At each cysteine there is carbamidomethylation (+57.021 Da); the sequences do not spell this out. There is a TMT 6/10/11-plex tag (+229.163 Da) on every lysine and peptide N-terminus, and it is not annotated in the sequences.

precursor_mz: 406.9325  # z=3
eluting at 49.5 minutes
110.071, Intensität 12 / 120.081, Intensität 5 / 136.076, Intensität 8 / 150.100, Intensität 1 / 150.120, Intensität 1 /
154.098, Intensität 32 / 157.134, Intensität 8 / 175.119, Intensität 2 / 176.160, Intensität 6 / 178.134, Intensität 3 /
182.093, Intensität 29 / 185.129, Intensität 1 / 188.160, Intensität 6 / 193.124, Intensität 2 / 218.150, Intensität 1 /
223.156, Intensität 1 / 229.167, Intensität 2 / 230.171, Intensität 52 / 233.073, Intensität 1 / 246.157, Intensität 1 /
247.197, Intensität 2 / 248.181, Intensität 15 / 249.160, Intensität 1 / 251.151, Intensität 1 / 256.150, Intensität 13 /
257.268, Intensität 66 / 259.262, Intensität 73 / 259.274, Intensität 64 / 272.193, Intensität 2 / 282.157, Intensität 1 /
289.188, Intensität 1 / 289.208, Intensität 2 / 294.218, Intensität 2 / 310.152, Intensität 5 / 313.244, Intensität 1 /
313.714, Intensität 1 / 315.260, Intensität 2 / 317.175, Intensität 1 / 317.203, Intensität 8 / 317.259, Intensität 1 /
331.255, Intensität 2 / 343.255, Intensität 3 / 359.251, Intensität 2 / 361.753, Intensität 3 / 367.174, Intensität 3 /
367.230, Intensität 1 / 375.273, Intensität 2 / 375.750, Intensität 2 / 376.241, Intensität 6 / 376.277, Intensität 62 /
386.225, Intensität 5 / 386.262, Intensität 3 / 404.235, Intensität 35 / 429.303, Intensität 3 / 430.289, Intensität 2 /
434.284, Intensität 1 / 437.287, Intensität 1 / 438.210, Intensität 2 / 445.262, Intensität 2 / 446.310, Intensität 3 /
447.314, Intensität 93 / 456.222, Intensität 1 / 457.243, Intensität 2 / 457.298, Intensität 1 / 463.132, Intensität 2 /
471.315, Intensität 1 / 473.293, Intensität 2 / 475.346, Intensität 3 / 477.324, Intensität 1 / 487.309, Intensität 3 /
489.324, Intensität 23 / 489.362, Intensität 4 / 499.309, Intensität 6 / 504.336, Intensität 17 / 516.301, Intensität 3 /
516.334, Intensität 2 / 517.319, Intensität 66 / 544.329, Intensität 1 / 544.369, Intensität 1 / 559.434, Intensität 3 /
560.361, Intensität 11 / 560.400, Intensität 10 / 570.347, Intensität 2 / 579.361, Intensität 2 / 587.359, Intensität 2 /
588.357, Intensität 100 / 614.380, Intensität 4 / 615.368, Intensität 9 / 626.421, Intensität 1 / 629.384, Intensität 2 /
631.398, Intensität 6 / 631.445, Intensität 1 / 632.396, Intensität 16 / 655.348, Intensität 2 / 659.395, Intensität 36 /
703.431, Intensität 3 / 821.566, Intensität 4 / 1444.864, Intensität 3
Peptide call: SSLAAIAK
Posterior probability: 0.99
Elemental formula: C49[13C]8H101N11[15N]2O15
Calculated mass: 1217.7749 Da
Error: +0.6 ppm
Explained intensity: 52%
Backbone bonds with an ion: 7 of 7
From protein: Heptaprenyl diphosphate synthase component 2 (hepT, P31114)
Position in protein: 334-341
Taxon: Bacillus subtilis
Neutral mass: 1217.776 Da
Order taken from the database: none
Interpreted peaks:
588.36  b4
447.31  y2
517.32  b3
376.28  y1
230.17  whole tag
659.40  b5
404.24  b2
489.32  a3
560.36  a4
560.40  y3
317.20  b1
157.13  int(LA-CO)
376.24  a2
499.31  b3-H2O
631.40  a5
386.23  b2-H2O
429.30  y2-H2O
289.21  a1
430.29  y2-NH3
570.35  b4-H2O
272.19  y3-NH3^2
359.25  y1-NH3
185.13  int(LA)

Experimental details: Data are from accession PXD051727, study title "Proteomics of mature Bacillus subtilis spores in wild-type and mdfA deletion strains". The sample was taken from Bacillus subtilis PY79. enzyme=trypsin. The spectra were recorded on Orbitrap Fusion.